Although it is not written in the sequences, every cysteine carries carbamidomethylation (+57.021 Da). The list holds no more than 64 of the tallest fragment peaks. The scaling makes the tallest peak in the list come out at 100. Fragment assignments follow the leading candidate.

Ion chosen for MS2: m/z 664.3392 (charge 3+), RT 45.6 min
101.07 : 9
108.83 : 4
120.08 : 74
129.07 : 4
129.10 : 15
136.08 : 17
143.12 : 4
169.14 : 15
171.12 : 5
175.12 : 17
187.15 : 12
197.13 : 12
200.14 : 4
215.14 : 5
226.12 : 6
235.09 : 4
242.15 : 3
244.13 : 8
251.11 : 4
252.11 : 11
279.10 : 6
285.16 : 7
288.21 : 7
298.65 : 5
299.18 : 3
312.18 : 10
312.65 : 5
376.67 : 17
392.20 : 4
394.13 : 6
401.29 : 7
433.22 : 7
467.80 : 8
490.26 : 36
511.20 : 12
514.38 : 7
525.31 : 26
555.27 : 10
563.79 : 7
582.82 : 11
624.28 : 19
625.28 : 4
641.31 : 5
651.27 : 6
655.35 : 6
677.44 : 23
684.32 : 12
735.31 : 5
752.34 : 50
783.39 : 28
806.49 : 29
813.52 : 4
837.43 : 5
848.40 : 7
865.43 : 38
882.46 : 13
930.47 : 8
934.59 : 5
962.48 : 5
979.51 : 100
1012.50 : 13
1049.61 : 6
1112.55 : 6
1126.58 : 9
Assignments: {"y1 +R": 175.12, "y2 +H": 312.18, "y4 +NE": 555.27, "y5 +E": 684.32, "y6 +V": 783.39, "y6++": 392.20, "y7 +V": 882.46, "y8 +P": 979.51, "y8++": 490.26, "y9 +F": 1126.58, "y9++": 563.79, "b2 +NH": 252.11, "b5 +SGD": 511.20, "b6 +I": 624.28, "b6++": 312.65, "b7 +Q": 752.34, "b7++": 376.67, "b8 +L": 865.43, "b8++": 433.22, "b9 +F": 1012.50, "y8-NH3": 962.48, "y16-NH3++": 930.47, "b2-NH3": 235.09, "b7-NH3": 735.31, "b8-NH3": 848.40, "a8": 837.43, "int(PV-CO)": 169.14, "int(PV)": 197.13, "int(IQ)": 242.15, "imm(Q)": 101.07, "imm(F)": 120.08}
Best candidate: NHSGDIQLFPVVENEHR 99%
Mods: none; Formula: C86H131N27O28; Mass error: +15.1 ppm; Share of listed intensity explained: 67%; Cleavages seen: 12 of 16; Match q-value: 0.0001; Observed mass: 1989.996 Da; Order taken from the database: N1-H2, S3-D5, N14-E15
Likely interfering peptide: YDDKEYLILR (2+, m/z 664.36): b2 279.10, y2 288.21, b3 394.13, y3 401.29, y4 514.38, b5 651.27, y5 677.44, y6 806.49, y7 934.59, y8 1049.61

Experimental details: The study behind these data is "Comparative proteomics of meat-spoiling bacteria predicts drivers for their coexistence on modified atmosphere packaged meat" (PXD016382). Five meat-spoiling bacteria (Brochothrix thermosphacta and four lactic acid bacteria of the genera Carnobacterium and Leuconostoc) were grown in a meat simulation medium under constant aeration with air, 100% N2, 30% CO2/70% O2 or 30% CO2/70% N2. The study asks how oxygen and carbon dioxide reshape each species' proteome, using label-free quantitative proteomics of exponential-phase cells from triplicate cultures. Conditions of this sample: material: bacterial cells; medium: meat simulation medium; time: exponential growth phase. Protease for the digest: trypsin. Spectra from Q Exactive HF-X, fragmentation method HCD.